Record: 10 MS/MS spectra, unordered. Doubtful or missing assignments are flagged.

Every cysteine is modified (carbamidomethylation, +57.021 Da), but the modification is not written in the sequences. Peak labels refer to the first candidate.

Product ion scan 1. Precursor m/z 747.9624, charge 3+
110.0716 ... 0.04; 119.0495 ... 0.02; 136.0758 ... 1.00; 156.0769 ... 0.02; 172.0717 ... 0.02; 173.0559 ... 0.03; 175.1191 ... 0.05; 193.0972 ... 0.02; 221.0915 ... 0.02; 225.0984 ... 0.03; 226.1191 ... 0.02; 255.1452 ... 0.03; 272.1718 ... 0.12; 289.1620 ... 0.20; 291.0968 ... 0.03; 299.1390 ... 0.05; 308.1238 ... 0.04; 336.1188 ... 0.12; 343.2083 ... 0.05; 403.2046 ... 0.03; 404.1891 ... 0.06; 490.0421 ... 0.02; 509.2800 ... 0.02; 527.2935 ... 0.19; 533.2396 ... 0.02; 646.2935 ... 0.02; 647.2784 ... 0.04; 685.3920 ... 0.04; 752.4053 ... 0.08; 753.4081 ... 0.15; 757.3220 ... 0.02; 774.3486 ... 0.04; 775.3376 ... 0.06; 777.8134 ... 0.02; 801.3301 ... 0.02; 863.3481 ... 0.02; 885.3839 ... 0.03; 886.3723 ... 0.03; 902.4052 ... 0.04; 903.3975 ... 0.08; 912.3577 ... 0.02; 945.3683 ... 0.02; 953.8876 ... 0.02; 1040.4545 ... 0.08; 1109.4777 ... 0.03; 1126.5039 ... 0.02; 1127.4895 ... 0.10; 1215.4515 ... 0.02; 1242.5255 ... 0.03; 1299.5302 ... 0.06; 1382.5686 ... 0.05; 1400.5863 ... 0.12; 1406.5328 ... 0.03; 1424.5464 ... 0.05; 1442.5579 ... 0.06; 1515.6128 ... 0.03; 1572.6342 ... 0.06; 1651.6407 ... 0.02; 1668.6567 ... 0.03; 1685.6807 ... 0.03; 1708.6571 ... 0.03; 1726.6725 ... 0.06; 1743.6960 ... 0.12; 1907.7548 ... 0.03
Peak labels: 175.1191 (y1); 289.1620 (y3); 404.1891 (y4); 533.2396 (y5); 647.2784 (y6); 775.3376 (y7); 903.3975 (y8); 1040.4545 (y9); 1127.4895 (y10); 1242.5255 (y11); 1299.5302 (y12); 1400.5863 (y13); 1515.6128 (y14); 1572.6342 (y15); 1743.6960 (y17); 953.8876 (y18++); 173.0559 (b2); 336.1188 (b3); 757.3220 (y7-H2O); 885.3839 (y8-H2O); 886.3723 (y8-NH3); 1109.4777 (y10-H2O); 1382.5686 (y13-H2O); 777.8134 (y15-H2O++); 1668.6567 (y16-H2O); 1726.6725 (y17-NH3); 863.3481 (y17-H2O++); 945.3683 (y18-NH3++); 308.1238 (a3); 172.0717 (int. GN); 193.0972 (int. GY-CO); 221.0915 (int. GY); 225.0984 (int. SH); 110.0716 (H immonium); 136.0758 (Y immonium)
Matches:
1. DGYYGNGDTGDSHQQNEN[Deamidated]GGR: high, 98%
Monoisotopic mass: 2240.8591 Da; Cleavages seen: 17 of 20

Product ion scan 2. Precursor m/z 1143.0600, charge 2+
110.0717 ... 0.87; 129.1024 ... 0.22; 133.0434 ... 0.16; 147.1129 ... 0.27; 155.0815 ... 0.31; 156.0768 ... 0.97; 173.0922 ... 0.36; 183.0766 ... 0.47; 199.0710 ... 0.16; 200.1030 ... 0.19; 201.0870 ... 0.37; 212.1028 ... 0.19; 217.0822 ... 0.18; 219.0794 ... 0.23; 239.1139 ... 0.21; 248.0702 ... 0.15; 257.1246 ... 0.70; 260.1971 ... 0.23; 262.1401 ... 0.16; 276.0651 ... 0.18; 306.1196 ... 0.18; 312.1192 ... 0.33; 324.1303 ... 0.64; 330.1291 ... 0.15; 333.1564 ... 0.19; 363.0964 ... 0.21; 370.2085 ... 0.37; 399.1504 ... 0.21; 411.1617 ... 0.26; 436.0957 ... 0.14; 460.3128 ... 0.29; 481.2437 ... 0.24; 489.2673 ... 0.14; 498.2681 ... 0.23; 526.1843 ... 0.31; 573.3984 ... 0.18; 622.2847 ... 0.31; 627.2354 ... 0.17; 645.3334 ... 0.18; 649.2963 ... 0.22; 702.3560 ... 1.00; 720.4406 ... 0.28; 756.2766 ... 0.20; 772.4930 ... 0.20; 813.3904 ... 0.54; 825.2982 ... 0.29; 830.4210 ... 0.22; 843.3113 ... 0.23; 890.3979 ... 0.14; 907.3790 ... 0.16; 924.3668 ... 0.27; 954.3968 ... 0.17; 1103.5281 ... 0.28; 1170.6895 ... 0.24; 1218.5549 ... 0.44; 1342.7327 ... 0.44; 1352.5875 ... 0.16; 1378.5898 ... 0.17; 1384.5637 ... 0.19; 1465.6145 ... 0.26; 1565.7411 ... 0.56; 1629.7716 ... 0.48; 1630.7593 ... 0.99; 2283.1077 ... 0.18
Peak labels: 147.1129 (y1); 260.1971 (y2); 460.3128 (y4); 573.3984 (y5); 772.4930 (y7); 1170.6895 (y11); 1342.7327 (y13); 324.1303 (b3); 411.1617 (b4); 526.1843 (b5); 627.2354 (b6); 756.2766 (b7); 843.3113 (b8); 1384.5637 (b14); 129.1024 (y1-H2O); 306.1196 (b3-H2O); 825.2982 (b8-H2O); 924.3668 (b9-H2O); 110.0717 (H immonium)
Matches:
1. DAHSDTESVGDAQAQAQLSLLK as its M+1 isotope: high, 99%
Monoisotopic mass: 2283.0979 Da; Cleavages seen: 14 of 21

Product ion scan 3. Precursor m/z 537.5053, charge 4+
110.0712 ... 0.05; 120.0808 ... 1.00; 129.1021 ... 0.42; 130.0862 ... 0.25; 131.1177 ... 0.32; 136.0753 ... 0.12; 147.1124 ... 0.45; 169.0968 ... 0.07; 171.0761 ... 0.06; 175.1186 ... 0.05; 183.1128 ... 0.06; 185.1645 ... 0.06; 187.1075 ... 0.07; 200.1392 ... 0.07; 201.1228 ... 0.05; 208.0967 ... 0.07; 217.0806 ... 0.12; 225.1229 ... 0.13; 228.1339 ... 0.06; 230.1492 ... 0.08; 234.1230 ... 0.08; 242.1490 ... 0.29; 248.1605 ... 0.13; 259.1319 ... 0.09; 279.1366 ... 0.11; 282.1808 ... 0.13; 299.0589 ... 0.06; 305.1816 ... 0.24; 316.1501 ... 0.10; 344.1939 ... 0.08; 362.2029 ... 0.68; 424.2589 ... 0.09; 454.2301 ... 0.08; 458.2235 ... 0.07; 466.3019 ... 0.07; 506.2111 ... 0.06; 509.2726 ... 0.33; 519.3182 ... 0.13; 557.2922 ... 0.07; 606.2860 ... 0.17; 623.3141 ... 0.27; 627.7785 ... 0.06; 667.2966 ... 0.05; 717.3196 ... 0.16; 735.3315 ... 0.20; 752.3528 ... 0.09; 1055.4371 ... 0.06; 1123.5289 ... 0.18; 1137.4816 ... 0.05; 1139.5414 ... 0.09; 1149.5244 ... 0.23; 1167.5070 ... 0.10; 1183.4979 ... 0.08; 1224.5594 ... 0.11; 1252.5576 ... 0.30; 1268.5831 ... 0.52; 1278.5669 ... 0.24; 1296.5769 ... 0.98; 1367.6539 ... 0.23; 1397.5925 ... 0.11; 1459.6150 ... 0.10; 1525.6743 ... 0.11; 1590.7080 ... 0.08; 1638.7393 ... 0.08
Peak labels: 147.1124 (y1); 248.1605 (y2); 305.1816 (y3); 362.2029 (y4); 509.2726 (y5); 623.3141 (y6); 752.3528 (y7); 1590.7080 (y14); 242.1490 (b2); 458.2235 (b4); 557.2922 (b5); 1296.5769 (b11); 1638.7393 (b14); 129.1021 (y1-H2O); 130.0862 (y1-NH3); 230.1492 (y2-H2O); 344.1939 (y4-H2O); 606.2860 (y6-NH3); 735.3315 (y7-NH3); 1459.6150 (y13-H2O); 225.1229 (b2-NH3); 1278.5669 (b11-H2O); 1268.5831 (a11); 200.1392 (int. LN-CO); 217.0806 (int. TD); 228.1339 (int. LN); 316.1501 (int. TDV); 120.0808 (F immonium)
Matches:
1. IQTDVLNLMTEVENFGGTK plus a calcium ion in place of two protons (+37.947 Da), site not determined: fairly high, 90%

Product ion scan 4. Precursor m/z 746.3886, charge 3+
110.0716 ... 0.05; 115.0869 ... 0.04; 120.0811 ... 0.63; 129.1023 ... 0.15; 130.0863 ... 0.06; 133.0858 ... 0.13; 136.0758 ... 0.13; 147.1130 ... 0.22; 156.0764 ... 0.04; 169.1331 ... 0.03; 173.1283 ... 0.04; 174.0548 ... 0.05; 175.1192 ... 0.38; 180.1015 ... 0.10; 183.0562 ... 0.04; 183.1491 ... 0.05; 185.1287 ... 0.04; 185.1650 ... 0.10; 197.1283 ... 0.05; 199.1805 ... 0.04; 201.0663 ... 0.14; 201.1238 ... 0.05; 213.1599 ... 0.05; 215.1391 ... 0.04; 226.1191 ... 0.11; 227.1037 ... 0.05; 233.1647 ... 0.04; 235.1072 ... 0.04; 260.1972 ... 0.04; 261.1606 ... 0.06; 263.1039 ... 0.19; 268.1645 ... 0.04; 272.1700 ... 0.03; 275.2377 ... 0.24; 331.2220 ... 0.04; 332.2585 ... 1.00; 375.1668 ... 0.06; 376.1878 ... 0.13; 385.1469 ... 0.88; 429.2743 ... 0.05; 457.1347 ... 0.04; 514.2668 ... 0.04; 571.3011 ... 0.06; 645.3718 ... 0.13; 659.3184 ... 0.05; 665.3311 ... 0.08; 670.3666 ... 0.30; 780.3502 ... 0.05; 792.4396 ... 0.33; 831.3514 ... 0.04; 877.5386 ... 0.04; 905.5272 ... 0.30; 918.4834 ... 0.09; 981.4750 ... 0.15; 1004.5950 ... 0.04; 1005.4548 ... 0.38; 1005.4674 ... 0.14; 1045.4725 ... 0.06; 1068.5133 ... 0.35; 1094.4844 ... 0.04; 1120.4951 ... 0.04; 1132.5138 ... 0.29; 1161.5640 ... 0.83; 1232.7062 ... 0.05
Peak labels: 175.1192 (y1); 665.3311 (y5); 780.3502 (y6); 1005.4674 (y8); 1120.4951 (y9); 645.3718 (b5); 792.4396 (b6); 905.5272 (b7); 1004.5950 (b8); 1232.7062 (b10); 376.1878 (int. FDL); 120.0811 (F immonium)
Matches:
1. RFDLIFLVLDPQDEVFDR: high, 99%
Monoisotopic mass: 2236.1528 Da; Cleavages seen: 9 of 17

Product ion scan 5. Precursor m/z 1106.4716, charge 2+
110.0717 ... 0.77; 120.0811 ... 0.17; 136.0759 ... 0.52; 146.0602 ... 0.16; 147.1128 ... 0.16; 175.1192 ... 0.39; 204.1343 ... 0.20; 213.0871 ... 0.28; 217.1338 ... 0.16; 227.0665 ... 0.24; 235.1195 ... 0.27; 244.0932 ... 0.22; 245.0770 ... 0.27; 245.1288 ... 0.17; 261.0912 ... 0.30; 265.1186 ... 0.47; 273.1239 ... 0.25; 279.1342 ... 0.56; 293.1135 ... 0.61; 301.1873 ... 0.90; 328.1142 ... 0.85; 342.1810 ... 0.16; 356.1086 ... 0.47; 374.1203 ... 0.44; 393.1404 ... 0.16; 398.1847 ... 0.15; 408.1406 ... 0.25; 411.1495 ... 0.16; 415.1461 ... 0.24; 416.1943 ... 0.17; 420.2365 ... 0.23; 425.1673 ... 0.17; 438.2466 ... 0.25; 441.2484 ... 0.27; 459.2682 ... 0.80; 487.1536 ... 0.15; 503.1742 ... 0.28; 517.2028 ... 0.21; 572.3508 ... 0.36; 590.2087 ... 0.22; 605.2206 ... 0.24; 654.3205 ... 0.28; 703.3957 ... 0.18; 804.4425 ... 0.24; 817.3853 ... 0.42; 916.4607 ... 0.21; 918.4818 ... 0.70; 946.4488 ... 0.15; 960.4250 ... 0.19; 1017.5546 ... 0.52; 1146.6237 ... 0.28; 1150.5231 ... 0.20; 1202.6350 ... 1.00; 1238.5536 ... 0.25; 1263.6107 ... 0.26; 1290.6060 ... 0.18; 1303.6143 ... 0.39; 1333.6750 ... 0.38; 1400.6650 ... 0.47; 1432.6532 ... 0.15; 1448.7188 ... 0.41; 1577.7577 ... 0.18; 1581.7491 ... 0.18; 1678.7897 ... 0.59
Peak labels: 175.1192 (y1); 459.2682 (y4); 572.3508 (y5); 703.3957 (y6); 804.4425 (y7); 918.4818 (y8); 1017.5546 (y9); 1202.6350 (y11); 1333.6750 (y12); 1577.7577 (y14); 245.0770 (b2); 374.1203 (b3); 227.0665 (b2-H2O); 356.1086 (b3-H2O); 487.1536 (b4-H2O); 342.1810 (int. QVN); 416.1943 (int. MGQV)
Matches:
1. EDEMEEN[Deamidated]MGQVNTMIGNLR as its M+1 isotope: fairly high, 90%
Monoisotopic mass: 2209.9290 Da; Cleavages seen: 12 of 18

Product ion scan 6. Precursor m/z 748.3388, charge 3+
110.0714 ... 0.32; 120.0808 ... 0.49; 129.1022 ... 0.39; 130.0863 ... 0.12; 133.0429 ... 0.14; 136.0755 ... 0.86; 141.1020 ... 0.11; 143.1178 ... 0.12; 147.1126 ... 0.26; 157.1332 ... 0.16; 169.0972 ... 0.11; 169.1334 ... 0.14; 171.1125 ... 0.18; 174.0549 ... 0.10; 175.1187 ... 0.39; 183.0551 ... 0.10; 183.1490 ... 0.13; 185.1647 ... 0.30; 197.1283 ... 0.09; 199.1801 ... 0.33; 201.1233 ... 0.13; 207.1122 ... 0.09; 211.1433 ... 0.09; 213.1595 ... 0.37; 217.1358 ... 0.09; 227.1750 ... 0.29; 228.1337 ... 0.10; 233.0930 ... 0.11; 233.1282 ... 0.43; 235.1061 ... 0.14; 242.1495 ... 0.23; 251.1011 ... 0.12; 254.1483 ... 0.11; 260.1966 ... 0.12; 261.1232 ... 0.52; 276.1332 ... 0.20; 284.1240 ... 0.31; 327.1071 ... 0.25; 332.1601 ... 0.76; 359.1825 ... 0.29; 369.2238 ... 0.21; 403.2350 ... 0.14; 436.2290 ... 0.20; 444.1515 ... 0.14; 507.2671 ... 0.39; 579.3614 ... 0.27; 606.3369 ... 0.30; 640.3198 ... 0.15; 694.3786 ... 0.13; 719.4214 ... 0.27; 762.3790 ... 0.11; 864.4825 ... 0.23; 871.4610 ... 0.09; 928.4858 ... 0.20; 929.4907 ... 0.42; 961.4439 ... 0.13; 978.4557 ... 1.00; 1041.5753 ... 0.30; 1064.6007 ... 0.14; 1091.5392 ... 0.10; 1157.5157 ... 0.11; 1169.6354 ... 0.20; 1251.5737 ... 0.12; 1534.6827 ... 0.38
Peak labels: 175.1187 (y1); 978.4557 (y7); 1091.5392 (y8); 1251.5737 (y9); 1534.6827 (y12); 359.1825 (y2-H2O); 251.1011 (a2); 284.1240 (int. PAD); 332.1601 (int. PYA); 444.1515 (int. PADC); 110.0714 (H immonium); 120.0808 (F immonium); 133.0429 (C(cam) immonium); 136.0755 (Y immonium)
Matches:
1. YDPYAVPADCLPGHFYW[Oxidation]R: very low, 20%
2. YDPYAVPADCLP[Oxidation]GHFYWR: very low, 15%
Same sequence; the site is what is uncertain.

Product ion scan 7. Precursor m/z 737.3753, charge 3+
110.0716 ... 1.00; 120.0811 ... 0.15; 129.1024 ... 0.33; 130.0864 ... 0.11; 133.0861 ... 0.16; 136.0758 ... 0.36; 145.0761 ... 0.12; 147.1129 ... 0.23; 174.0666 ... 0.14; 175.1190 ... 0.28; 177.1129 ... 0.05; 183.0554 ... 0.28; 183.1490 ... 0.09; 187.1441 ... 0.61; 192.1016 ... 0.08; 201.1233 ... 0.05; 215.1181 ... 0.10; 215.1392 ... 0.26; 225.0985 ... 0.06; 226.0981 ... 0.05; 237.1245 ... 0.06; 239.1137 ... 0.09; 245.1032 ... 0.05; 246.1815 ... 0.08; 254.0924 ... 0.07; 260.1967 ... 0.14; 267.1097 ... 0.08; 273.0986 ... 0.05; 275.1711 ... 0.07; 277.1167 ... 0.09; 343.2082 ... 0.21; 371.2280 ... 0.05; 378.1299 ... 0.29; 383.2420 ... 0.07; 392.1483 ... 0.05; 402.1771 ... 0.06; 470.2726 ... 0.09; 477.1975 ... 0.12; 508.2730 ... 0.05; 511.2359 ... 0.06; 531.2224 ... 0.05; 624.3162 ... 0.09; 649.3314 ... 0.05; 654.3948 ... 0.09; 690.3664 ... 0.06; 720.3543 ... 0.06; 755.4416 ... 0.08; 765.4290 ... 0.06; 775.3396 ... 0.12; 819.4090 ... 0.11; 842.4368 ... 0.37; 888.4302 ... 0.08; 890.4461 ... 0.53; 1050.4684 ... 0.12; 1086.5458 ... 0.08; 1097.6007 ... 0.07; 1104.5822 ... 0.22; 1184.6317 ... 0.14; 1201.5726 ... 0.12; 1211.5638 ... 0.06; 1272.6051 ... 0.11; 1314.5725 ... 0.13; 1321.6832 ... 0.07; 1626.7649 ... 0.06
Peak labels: 147.1129 (y1); 246.1815 (y2); 383.2420 (y3); 470.2726 (y4); 654.3948 (y6); 1097.6007 (y10); 1184.6317 (y11); 1321.6832 (y12); 402.1771 (b3); 531.2224 (b4); 775.3396 (b6); 888.4302 (b7); 1314.5725 (b11); 1626.7649 (b14); 129.1024 (y1-H2O); 130.0864 (y1-NH3); 765.4290 (y7-NH3); 237.1245 (a2); 511.2359 (int. HEMI); 110.0716 (H immonium); 136.0758 (Y immonium)
Matches:
1. YTHEMILHSSDIQALSHVK as its M+1 isotope: high, 99%
Monoisotopic mass: 2208.0997 Da; Cleavages seen: 13 of 18

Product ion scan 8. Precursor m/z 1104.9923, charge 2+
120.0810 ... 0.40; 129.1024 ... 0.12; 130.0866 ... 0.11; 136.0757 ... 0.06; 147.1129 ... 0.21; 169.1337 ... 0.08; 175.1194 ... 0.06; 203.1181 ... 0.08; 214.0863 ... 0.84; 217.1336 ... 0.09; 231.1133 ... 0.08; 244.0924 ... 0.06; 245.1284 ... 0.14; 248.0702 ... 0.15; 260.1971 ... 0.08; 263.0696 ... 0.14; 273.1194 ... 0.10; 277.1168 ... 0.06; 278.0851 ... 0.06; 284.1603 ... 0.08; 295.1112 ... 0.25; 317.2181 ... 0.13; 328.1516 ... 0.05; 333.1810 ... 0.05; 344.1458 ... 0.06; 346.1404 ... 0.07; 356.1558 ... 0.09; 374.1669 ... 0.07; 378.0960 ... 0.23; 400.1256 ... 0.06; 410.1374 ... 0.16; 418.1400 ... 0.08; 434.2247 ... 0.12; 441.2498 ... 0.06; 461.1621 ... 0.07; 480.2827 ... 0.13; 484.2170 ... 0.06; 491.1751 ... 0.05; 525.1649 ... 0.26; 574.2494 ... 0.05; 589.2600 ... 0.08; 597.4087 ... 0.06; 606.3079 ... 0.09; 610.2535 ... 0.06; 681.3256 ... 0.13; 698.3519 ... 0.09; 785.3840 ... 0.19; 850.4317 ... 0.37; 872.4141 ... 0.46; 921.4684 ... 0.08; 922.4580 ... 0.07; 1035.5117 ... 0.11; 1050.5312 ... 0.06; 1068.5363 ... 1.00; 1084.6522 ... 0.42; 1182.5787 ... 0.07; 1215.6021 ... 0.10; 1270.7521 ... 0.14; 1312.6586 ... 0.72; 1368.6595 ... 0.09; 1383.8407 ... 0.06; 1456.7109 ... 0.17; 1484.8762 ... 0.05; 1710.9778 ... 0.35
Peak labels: 147.1129 (y1); 260.1971 (y2); 317.2181 (y3); 480.2827 (y4); 698.3519 (y5); 785.3840 (y6); 872.4141 (y7); 1068.5363 (y9); 1215.6021 (y10); 1312.6586 (y11); 1456.7109 (y13); 295.1112 (b2); 410.1374 (b3); 525.1649 (b4); 129.1024 (y1-H2O); 130.0866 (y1-NH3); 681.3256 (y5-NH3); 1050.5312 (y9-H2O); 231.1133 (b2-CH4SO); 346.1404 (b3-CH4SO); 574.2494 (b5-CH4SO); 217.1336 (int. PF-CO); 245.1284 (int. PF); 263.0696 (int. M[Oxidation]D); 284.1603 (int. PVS); 344.1458 (int. DDL); 378.0960 (int. M[Oxidation]DD); 441.2498 (int. PFPV); 589.2600 (int. PVSSW[Dioxidation]); 120.0810 (F immonium); 136.0757 (Y immonium)
Matches:
1. FM[Oxidation]DDLDGSPFPVSSW[Dioxidation]YGLK: fairly high, 90%
Monoisotopic mass: 2207.9721 Da; Cleavages seen: 14 of 18

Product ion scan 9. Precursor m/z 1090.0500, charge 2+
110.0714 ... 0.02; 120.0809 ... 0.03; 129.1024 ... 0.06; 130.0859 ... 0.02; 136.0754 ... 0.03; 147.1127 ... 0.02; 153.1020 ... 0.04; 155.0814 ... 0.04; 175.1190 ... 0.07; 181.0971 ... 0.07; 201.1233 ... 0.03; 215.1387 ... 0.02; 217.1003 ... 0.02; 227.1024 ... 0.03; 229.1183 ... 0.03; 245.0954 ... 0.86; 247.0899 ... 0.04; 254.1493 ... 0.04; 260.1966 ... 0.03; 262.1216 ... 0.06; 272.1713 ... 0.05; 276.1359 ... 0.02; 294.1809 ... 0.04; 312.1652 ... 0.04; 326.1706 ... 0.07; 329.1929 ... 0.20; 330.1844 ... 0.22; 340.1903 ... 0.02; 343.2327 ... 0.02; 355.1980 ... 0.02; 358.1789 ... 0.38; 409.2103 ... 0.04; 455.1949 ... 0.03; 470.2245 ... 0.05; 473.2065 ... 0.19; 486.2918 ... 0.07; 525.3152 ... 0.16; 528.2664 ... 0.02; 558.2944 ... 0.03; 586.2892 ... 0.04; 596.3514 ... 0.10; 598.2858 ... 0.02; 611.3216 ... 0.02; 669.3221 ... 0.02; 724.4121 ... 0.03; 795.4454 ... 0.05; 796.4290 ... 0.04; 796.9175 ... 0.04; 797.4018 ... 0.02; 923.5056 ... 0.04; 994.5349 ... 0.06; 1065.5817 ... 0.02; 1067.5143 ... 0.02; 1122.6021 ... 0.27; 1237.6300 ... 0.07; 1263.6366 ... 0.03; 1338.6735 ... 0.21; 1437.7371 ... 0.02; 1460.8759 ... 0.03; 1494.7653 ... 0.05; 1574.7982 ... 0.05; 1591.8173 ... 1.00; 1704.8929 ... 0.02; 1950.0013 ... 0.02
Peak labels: 175.1190 (y1); 329.1929 (y3); 525.3152 (y5); 596.3514 (y6); 724.4121 (y7); 795.4454 (y8); 923.5056 (y9); 994.5349 (y10); 1065.5817 (y11); 1122.6021 (y12); 1237.6300 (y13); 1338.6735 (y14); 1437.7371 (y15); 1494.7653 (y16); 1591.8173 (y17); 1704.8929 (y18); 229.1183 (b2); 326.1706 (b3); 473.2065 (b4); 586.2892 (b5); 312.1652 (y3-NH3); 1574.7982 (y17-NH3); 409.2103 (b4-CH4SO); 455.1949 (b4-H2O); 201.1233 (a2); 558.2944 (a5); 155.0814 (int. PG); 217.1003 (int. PM[Oxidation]-CO); 245.0954 (int. PM[Oxidation]); 254.1493 (int. PGV); 294.1809 (int. PVP); 355.1980 (int. PGVT); 358.1789 (int. LPM[Oxidation]); 470.2245 (int. PGVTD); 611.3216 (int. PM[Oxidation]IPGV)
Matches:
1. DLPM[Oxidation]IPGVTDGAAQAQAPVPGR as its M+2 isotope: fairly high, 90%
Monoisotopic mass: 2176.0947 Da; Cleavages seen: 18 of 21

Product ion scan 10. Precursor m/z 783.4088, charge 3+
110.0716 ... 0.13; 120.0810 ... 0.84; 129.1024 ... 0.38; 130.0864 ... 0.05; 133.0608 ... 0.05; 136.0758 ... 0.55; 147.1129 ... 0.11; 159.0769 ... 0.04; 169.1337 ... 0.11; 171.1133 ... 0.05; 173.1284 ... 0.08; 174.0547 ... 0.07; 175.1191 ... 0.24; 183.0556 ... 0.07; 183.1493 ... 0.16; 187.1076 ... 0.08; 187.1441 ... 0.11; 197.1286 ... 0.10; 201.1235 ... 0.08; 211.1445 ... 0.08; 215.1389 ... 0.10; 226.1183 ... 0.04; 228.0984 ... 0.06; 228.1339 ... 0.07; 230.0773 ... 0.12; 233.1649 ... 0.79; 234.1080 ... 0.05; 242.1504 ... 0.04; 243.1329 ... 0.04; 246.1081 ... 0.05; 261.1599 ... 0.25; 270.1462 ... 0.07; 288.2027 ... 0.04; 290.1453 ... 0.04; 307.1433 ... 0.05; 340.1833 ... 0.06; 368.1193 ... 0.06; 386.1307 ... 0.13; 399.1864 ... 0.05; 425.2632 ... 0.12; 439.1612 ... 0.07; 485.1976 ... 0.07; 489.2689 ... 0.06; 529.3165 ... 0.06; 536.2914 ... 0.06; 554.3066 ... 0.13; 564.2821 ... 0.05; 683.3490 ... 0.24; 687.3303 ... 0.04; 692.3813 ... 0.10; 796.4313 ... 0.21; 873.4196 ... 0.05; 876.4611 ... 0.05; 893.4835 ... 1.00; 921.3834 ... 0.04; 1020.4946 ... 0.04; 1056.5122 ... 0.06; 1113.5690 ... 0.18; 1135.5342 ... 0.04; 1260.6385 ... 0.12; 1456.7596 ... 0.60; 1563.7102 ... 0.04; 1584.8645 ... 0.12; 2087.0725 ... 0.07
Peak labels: 175.1191 (y1); 288.2027 (y2); 425.2632 (y3); 554.3066 (y4); 683.3490 (y5); 796.4313 (y6); 893.4835 (y7); 1113.5690 (y9); 1260.6385 (y10); 1456.7596 (y12); 1584.8645 (y13); 2087.0725 (y18); 261.1599 (b2); 536.2914 (y4-H2O); 876.4611 (y7-NH3); 233.1649 (a2); 169.1337 (int. PV-CO); 183.1493 (int. PL-CO); 187.1076 (int. SV); 197.1286 (int. PV); 211.1445 (int. PL); 215.1389 (int. LE-CO); 228.1339 (int. IN); 230.0773 (int. ND); 243.1329 (int. LE); 564.2821 (int. PVFGY); 110.0716 (H immonium); 120.0810 (F immonium); 136.0758 (Y immonium)
Matches:
1. FINDSSVKPVFGYPLEEHLR as its M+1 isotope: high, 99%
Monoisotopic mass: 2346.2008 Da; Cleavages seen: 12 of 19

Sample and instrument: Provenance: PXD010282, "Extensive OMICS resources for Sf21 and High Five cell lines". The study covers Spodoptera frugiperda and Trichoplusia ni. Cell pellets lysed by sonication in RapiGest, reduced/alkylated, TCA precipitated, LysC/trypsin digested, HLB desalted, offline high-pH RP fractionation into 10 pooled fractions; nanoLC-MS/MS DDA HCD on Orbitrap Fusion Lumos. The peptides result from digestion with trypsin. The software merged each recognised isotope cluster into one peak at charge 1.